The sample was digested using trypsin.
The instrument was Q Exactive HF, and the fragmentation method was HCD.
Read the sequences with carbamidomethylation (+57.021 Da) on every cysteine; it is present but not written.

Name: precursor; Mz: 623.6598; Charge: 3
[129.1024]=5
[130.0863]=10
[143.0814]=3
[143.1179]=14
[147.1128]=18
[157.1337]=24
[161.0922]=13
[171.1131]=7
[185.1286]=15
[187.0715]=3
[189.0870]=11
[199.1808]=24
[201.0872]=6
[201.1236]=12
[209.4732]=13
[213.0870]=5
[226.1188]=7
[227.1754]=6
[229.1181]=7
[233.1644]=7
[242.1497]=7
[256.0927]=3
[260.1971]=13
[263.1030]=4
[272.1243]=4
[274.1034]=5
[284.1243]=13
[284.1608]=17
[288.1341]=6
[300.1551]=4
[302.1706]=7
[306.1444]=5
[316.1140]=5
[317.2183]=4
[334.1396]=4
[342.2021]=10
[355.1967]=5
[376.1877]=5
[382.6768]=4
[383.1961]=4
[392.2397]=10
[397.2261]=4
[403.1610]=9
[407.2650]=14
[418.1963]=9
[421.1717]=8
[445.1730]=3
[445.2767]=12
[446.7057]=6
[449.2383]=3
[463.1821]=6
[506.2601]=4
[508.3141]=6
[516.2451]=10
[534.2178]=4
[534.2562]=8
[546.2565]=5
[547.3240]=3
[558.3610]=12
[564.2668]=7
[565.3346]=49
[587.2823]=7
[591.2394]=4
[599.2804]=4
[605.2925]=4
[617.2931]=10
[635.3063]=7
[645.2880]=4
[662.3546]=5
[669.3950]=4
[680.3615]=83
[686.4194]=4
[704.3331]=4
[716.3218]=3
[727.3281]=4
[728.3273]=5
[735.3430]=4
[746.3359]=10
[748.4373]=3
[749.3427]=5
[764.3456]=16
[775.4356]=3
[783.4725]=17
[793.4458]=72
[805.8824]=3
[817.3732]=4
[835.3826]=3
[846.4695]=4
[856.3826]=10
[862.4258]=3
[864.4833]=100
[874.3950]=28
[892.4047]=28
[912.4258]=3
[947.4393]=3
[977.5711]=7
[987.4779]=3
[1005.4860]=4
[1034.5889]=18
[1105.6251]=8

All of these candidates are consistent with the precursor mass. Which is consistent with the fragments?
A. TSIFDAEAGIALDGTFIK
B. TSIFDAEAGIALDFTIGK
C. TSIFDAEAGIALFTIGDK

A fits best. Ion types: b and y; matched: 21 for A, 19 for B and 17 for C.

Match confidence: high
Peak assignments: y1-H2O 129.1024, y1-NH3 130.0863, GI-CO internal 143.1179, y1 147.1128, IA-CO internal 157.1337, a2 161.0922, GI internal 171.1131, IA internal 185.1286, DA internal 187.0715, b2 189.0870, AE internal 201.0872, SI internal 201.1236, LD internal 229.1181, AGI internal 242.1497, DGT-H2O internal 256.0927, y2 260.1971, FD internal 263.1030, AEA internal 272.1243, DGT internal 274.1034, b3-H2O 284.1608, GTF-H2O internal 288.1341, ALD internal 300.1551, b3 302.1706, GTF internal 306.1444, DAE internal 316.1140, FDA internal 334.1396, IFD internal 376.1877, y7^2 397.2261, y3 407.2650, DGTF internal 421.1717, b4 449.2383, FDAE internal 463.1821, y4 508.3141, b5-H2O 546.2565, y5-H2O 547.3240, b5 564.2668, y5 565.3346, b6-H2O 617.2931, b6 635.3063, y6-H2O 662.3546, y6 680.3615, b7-H2O 746.3359, b7 764.3456, y7-H2O 775.4356, y7 793.4458, b8-H2O 817.3732, b8 835.3826, y8-H2O 846.4695, y8 864.4833, b9-H2O 874.3950, b9 892.4047, y9 977.5711, b10-H2O 987.4779, b10 1005.4860, y10 1034.5889, y11 1105.6251